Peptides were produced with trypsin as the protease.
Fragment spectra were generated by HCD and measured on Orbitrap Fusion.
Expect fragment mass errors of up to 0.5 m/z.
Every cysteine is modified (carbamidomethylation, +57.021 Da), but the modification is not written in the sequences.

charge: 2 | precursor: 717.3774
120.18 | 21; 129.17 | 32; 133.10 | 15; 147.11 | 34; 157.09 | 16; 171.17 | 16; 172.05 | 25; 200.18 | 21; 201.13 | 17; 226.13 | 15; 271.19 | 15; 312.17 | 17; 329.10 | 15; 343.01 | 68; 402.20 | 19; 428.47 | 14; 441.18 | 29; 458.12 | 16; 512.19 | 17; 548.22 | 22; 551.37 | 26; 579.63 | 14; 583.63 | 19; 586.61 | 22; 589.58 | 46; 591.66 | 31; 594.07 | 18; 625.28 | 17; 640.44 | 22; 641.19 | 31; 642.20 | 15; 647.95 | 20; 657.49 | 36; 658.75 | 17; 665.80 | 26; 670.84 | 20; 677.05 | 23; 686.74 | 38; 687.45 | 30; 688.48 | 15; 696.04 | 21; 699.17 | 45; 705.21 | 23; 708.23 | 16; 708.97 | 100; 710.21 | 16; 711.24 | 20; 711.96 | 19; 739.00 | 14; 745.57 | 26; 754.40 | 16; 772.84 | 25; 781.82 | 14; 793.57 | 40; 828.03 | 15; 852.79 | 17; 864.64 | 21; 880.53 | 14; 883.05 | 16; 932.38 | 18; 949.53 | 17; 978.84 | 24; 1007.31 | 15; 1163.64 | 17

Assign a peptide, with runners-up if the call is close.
{"[-17.0265]-QACLNAIEYLKK": "99%"}

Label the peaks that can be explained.
y1-H2O 129.17
y1 147.11
b3 343.01
y4 551.37
b6 641.19
b6 isotope 642.20
b7 754.40
y6 793.57
y7 864.64

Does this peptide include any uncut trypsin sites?
1 missed: after K11.

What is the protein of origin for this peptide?
Formamidase (BK022_14030, A0A1S1P8C9), residues 330 to 341; the same sequence is also encoded elsewhere (other genes: 1).